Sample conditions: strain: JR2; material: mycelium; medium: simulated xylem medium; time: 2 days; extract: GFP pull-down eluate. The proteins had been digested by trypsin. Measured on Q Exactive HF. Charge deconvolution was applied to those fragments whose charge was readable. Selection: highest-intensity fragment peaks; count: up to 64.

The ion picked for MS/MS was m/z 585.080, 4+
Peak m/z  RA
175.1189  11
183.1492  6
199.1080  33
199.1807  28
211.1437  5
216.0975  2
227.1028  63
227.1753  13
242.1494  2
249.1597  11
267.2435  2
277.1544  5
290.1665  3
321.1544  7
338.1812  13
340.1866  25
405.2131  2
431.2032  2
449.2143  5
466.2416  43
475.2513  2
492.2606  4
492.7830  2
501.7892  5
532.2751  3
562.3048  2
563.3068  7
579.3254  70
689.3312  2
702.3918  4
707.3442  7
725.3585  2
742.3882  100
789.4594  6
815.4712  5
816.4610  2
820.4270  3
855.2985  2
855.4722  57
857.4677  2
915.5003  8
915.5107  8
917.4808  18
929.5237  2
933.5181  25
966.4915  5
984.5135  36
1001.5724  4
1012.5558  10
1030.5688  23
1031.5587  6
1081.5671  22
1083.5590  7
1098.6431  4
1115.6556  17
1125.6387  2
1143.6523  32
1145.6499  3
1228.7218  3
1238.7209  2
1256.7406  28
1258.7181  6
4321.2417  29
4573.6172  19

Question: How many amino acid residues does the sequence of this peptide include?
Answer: Residues: 20.

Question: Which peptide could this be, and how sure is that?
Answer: LLTNPLHGSPLLPELYLQYR
Confidence: almost certain, 99%

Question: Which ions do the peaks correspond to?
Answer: y1 = 175.1189; int. PL-CO = 183.1492; int. PE-CO = 199.1080; a2 = 199.1807; int. PL = 211.1437; int. TN = 216.0975; int. PE = 227.1028; b2 = 227.1753; int. LQ = 242.1494; int. LY-CO = 249.1597; int. LY = 277.1544; y4 2+ = 290.1665; y2-NH3 = 321.1544; y2 = 338.1812; int. LPE = 340.1866; int. YLQ = 405.2131; y3-NH3 = 449.2143; y3 = 466.2416; y4 = 579.3254; y5-NH3 = 725.3585; y5 = 742.3882; b7 = 789.4594; y6 = 855.4722; b9-H2O = 915.5003; b9 = 933.5181; y7 = 984.5135; b10-H2O = 1012.5558; b10 = 1030.5688; y8 = 1081.5671; a11 = 1115.6556; b11-H2O = 1125.6387; b11 = 1143.6523; b12-H2O = 1238.7209; b12 = 1256.7406

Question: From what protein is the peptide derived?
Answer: ATP-dependent RNA helicase DOB1 (BJF96_g3877, A0AA44WN79), residues 867 to 886 (not unique: other genes encoding it, 1).

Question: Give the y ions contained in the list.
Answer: y1, y2, y3, y4, y5, y6, y7 and y8.

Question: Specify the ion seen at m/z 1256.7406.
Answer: The peak at m/z 1256.7406 belongs to b12, i.e. the first 12 residues (LLTNPLHGSPLL), charge 1+.

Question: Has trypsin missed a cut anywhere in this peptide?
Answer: None were missed.